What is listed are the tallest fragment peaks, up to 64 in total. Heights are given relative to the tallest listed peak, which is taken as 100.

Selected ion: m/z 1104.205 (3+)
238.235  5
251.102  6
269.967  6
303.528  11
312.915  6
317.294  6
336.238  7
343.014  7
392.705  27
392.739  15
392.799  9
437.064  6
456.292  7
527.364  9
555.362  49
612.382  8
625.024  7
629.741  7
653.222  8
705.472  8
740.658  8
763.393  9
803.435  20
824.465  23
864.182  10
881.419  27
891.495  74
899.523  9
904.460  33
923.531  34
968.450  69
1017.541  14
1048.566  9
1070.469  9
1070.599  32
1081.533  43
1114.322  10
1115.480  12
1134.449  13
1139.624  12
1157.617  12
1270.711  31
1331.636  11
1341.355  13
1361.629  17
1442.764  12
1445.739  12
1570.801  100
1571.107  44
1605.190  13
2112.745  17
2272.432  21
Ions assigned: y8 at 881.419; y9 at 968.450; y10 at 1081.533; y12 at 1331.636; b4 at 456.292; b5 at 555.362; b6 at 612.382; b8 at 824.465; b9 at 923.531; b10 at 1070.599; b11 at 1157.617; b12 at 1270.711; b14 at 1442.764; y9-CH4SO at 904.460; y10-CH4SO at 1017.541; b11-H2O at 1139.624; b15-H2O(2+) at 763.393; a5 at 527.364
Possible sequences:
1. RVTVVGPDVFSIGDTSDFSSYISGGM[+15.9949]C[+57.0215]TLVK [good]
Modifications: oxidation on M26 and carbamidomethylation on C27; Cleavages seen: 13 of 30; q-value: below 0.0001; Source protein: E1 ubiquitin-activating enzyme (A0A3Q0KRK3); Location: 261-291; Taxon: Schistosoma mansoni; Precursor neutral mass: 3309.593 Da; Residues whose order the peaks leave open: R1-V4, P7-D8, G13-D14, T15-S19, S20-Y21, G24-K31

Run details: The sample analysed here came from Schistosoma mansoni. Enzymatic digestion was performed using trypsin.